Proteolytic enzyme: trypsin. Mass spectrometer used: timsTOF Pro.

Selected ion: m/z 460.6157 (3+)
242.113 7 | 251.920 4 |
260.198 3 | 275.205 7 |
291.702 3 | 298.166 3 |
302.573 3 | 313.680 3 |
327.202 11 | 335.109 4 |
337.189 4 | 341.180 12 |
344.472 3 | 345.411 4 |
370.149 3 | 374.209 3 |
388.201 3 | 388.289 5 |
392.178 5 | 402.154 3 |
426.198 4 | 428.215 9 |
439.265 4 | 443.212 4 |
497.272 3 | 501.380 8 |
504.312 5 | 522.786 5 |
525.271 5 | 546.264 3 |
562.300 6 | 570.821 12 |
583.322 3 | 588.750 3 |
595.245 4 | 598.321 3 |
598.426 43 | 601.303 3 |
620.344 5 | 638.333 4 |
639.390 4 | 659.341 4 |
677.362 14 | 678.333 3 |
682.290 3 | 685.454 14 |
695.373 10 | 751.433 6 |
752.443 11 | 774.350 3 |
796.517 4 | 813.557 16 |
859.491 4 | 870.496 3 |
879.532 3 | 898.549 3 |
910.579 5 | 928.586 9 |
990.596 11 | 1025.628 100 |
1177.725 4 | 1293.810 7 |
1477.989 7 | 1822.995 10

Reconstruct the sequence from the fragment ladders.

Given a precursor m/z of 460.6157 and a charge of 3+, the neutral mass equals 1378.825 Da.

y ladder, read from the C-terminal end, beginning with water plus a proton (19.018):
y2 275.205: +256.187 = possibly K + K
y3 388.289: +113.084 = L/I
y4 501.380: +113.091 = L/I
y5 598.426: +97.046 = P
y6 685.454: +87.028 = S
y7 813.557: +128.103 = K
y8 928.586: +115.029 = D
y9 1025.628: +97.042 = P
Last y ion to whole peptide (MH+): 354.20 = a gap, left open

b series, N-terminal end first, starting from the mass of a proton (1.007):
b 242.113: +241.106 = a gap, left open
b 695.373: +453.260 = a gap, left open

Between the cleavages of b 242.113 and y 1025.628, by the precursor mass: 113.10 = L/I

From these steps alone: <gap 241.106>LPDKSPLL<gap 256.187>. Read L as L or I.

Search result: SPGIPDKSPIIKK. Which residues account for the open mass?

SPG accounts for the 241.106 gap (calc. 241.106).
KK accounts for the 256.187 gap (calc. 256.190).
Its calculated mass is 1378.818 Da, and the precursor gives 1378.825.

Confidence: 0.99
Peak labels:
1025.628 y9
598.426 y5
813.557 y7
685.454 y6
677.362 b7-H2O
341.180 internal-PDK
695.373 b7
428.215 internal-PDKS
928.586 y8
501.380 y4
242.113 b3
275.205 y2
504.312 y9-H2O²⁺
910.579 y8-H2O
388.289 y3
1177.725 y11-H2O
796.517 y7-NH3
337.189 b4-H2O
678.333 b7-NH3